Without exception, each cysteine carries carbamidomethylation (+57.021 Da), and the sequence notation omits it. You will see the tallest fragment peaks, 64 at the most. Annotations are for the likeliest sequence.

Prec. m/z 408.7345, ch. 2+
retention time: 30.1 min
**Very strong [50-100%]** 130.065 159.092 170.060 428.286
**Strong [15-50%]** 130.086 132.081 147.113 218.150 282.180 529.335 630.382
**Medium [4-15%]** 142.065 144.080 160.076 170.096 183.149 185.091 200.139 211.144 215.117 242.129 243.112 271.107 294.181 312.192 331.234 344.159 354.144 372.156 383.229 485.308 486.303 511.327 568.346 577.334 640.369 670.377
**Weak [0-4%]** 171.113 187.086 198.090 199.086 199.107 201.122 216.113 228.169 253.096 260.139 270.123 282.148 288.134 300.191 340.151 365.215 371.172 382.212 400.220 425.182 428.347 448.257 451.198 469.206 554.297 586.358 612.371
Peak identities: {"y1-NH3+": 130.086, "y1+": 147.113, "imm(W)": 159.092, "int TP-CO": 171.113, "int PL-CO": 183.149, "int TP": 199.107, "y2-H2O+": 200.139, "y2-NH3+": 201.122, "int PL": 211.144, "y2+": 218.150, "a2+": 260.139, "b2-H2O+": 270.123, "int PLA": 282.180, "b2+": 288.134, "int TPL-H2O": 294.181, "int TPL": 312.192, "y3+": 331.234, "b3-H2O+": 371.172, "int TPLA": 383.229, "parent-NH3++": 400.220, "y4+": 428.286, "y5-H2O+": 511.327, "y5+": 529.335, "y6-H2O+": 612.371, "y6+": 630.382}
Peptide candidates:
#1 WTTPLAK (confidence 99%)
Molecular formula: C39H61N9O10 | Calculated monoisotopic mass: 815.4541 Da | Protein: Tenascin (Tnc, Q80YX1) | Location: 1005-1011 | Species: Mus musculus | Termini: one end was not made by the enzyme | Residues whose order the peaks leave open: none

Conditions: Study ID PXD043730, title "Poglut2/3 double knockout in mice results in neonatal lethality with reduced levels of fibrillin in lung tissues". The sample was sourced from Mus musculus. The peptides result from digestion with trypsin. Instrument: Q Exactive (fragmentation by HCD).